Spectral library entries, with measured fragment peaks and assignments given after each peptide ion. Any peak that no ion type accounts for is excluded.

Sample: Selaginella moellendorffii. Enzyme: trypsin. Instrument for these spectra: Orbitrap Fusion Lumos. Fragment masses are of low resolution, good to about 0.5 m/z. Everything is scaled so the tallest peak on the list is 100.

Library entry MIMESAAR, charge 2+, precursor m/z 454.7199
217.3  24 = a2 / 245.2  20 = b2 / 246.3  4 = y2 / 376.3  8 = b3 / 404.4  11 = y4 / 445.9  27 = precursor-H2O++ / 505.4  5 = b4 / 533.5  20 = y5
534.5  5 = y5 isotope / 664.5  100 = y6 / 665.4  32 = y6 isotope / 760.6  5 = y7-NH3 / 777.6  9 = y7 / 778.7  3 = y7 isotope
P(correct): 0.98